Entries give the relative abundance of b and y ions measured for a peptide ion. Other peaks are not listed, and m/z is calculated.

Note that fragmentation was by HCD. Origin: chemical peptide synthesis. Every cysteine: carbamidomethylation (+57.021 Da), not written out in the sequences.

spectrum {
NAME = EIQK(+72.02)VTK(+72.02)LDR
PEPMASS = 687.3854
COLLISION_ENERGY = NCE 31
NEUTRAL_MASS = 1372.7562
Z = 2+
# ProductMz | Rel. Int. | Ion
175.119 | 80 | y1
243.134 | 35 | b2
290.146 | 25 | y2
352.701 | 2 | y5++
371.193 | 15 | b3
403.230 | 20 | y3
486.274 | 2 | b7++
502.293 | 22 | y7++
566.322 | 9 | y8++
571.309 | 21 | b4
600.330 | 2 | b9++
603.346 | 38 | y4
704.394 | 100 | y5
803.462 | 96 | y6
971.541 | 1 | b7
1003.578 | 67 | y7
1131.637 | 27 | y8
}

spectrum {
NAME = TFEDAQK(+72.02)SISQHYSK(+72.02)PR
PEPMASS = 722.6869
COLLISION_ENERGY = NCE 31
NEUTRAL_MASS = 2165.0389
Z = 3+
# ProductMz | Rel. Int. | Ion
175.119 | 22 | y1
249.123 | 100 | b2
272.172 | 50 | y2
378.166 | 18 | b3
430.225 | 13 | y6++
446.706 | 2 | b7++
472.288 | 8 | y3
493.193 | 2 | b4
494.254 | 1 | y7++
537.770 | 32 | y8++
559.320 | 30 | y4
564.230 | 12 | b5
594.312 | 3 | y9++
637.828 | 19 | y10++
692.289 | 14 | b6
737.886 | 21 | y11++
801.915 | 9 | y12++
804.370 | 2 | b13++
837.434 | 32 | y13++
859.442 | 34 | y6
894.947 | 21 | y14++
959.469 | 33 | y15++
987.501 | 34 | y7
1033.003 | 5 | y16++
1074.533 | 29 | y8
1187.617 | 5 | y9
1274.649 | 31 | y10
1474.765 | 2 | y11
}

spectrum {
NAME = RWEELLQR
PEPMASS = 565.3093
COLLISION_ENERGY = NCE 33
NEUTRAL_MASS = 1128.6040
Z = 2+
# ProductMz | Rel. Int. | Ion
175.119 | 100 | y1
303.178 | 4 | y2
472.230 | 6 | b3
529.346 | 13 | y4
601.273 | 16 | b4
658.388 | 7 | y5
714.357 | 24 | b5
787.431 | 12 | y6
827.441 | 12 | b6
}

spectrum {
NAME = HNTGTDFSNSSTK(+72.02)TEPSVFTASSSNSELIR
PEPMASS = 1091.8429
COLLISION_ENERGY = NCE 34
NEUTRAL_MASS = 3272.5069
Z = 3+
# ProductMz | Rel. Int. | Ion
144.605 | 10 | y2++
175.119 | 43 | y1
252.109 | 20 | b2
401.287 | 19 | y3
530.330 | 13 | y4
626.253 | 28 | b6
731.405 | 14 | y6
773.321 | 21 | b7
818.437 | 24 | y7
905.469 | 42 | y8
974.396 | 23 | b9
992.501 | 95 | y9
1063.534 | 69 | y19++
1063.538 | 69 | y10
1164.585 | 79 | y11
1249.508 | 37 | b12
1311.654 | 100 | y12
1594.807 | 92 | y15
1679.714 | 22 | b15
}

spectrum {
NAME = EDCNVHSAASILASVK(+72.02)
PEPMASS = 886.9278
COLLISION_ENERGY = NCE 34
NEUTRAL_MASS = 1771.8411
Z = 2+
# ProductMz | Rel. Int. | Ion
110.071 | 24 | Imm-H
219.134 | 9 | y1
245.077 | 84 | b2
476.271 | 81 | y4
589.356 | 61 | y5
789.472 | 40 | y7
860.509 | 75 | y8
931.546 | 100 | y9
}